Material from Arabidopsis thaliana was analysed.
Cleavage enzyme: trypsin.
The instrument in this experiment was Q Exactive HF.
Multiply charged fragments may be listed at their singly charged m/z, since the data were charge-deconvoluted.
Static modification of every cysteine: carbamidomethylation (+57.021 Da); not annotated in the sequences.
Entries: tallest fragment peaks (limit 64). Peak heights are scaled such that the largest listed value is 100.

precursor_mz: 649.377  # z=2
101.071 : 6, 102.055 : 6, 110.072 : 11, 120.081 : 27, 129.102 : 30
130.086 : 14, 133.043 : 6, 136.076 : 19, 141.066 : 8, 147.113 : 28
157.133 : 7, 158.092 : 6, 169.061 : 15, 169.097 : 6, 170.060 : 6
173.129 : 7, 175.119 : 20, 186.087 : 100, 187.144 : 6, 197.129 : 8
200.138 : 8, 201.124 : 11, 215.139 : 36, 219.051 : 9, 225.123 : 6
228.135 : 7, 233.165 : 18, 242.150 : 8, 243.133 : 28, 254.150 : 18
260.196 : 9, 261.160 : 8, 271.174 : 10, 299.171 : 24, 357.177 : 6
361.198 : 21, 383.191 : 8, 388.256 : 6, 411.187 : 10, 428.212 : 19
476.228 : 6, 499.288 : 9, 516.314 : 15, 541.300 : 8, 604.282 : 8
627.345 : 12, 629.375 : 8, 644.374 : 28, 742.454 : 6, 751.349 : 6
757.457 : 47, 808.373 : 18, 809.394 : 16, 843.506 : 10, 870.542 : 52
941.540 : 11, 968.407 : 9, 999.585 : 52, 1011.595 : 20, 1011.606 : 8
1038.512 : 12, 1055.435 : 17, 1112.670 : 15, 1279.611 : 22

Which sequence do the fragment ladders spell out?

With a charge of 2+, the precursor at m/z 649.377 amounts to 1296.739 Da as a neutral molecule.

Take water plus a proton (19.018) as the start and read the y series from the C-terminus:
y1 147.113: +128.095 = K
y2 260.196: +113.083 = L/I
y3 388.256: +128.060 = Q
y4 516.314: +128.058 = Q
y5 644.374: +128.060 = Q
y6 757.457: +113.083 = L/I
y7 870.542: +113.085 = L/I
y8 999.585: +129.043 = E
y9 1112.670: +113.085 = L/I
Gap between the last y ion and the whole peptide (MH+): 185.08 = a gap (could be A + N, or G + Q, in either order)

Start at 1.007 (a proton) and follow the b series from the N-terminus:
b2 186.087: +185.080 = a gap (could be A + N, or G + Q, in either order)
b3 299.171: +113.084 = L/I
b4 428.212: +129.041 = E
b5 541.300: +113.088 = L/I

Reading, N- to C-terminus: <185.080>LELLQQQLK (unresolved stretches are given as masses). Each L may be isoleucine.

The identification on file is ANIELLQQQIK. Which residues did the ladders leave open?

AN accounts for the 185.080 gap (calc. 185.080).
Whole peptide: calculated 1296.740 Da, measured 1296.739.

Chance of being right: 0.99
Fragment annotation: 101.07 is imm(Q); 102.06 is imm(E); 129.10 is y(1)-H2O; 130.09 is y(1)-NH3; 147.11 is y(1); 158.09 is a(2); 169.06 is b(2)-NH3; 186.09 is b(2); 200.14 is internal NI-CO; 215.14 is internal IE-CO; 225.12 is internal IE-H2O; 228.14 is internal NI; 242.15 is internal LQ; 243.13 is internal IE; 260.20 is y(2); 271.17 is a(3); 299.17 is b(3); 357.18 is internal NIE; 388.26 is y(3); 411.19 is b(4)-NH3; 428.21 is b(4); 499.29 is y(4)-NH3; 516.31 is y(4); 541.30 is b(5); 627.35 is y(5)-NH3; 644.37 is y(5); 757.46 is y(6); 870.54 is y(7); 999.59 is y(8); 1112.67 is y(9)